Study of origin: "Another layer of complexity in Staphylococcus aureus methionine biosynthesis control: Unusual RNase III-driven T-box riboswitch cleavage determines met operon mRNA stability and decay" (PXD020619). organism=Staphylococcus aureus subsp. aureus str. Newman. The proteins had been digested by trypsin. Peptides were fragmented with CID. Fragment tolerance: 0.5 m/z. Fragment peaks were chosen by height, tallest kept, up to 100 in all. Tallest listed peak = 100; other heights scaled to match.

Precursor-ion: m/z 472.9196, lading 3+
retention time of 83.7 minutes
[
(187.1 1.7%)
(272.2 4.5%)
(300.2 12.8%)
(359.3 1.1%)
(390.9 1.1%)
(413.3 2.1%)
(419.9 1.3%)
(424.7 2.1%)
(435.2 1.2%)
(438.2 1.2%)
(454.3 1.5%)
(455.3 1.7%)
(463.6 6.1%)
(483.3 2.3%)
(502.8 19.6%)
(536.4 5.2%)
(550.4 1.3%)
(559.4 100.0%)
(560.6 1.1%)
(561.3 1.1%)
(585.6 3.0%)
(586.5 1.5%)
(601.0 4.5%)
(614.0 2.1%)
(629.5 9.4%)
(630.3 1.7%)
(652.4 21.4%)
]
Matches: {"IWLGVWEHNPR[Label:13C(6)15N(4)]": "85%"}
Chemical formula: C61[13C]6H95N15[15N]4O15; Monoisotopic mass: 1415.7338 Da; Mass error: +2.3 ppm; Intensity explained: 76%; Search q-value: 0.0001; Protein's organism: Staphylococcus aureus; Neutral mass: 1415.737 Da
Fragment matches: a2 (272.2), b2 (300.2), b3 (413.3), y6^2 (424.7), y8^2 (502.8), y9^2 (559.4), y10^2 (652.4)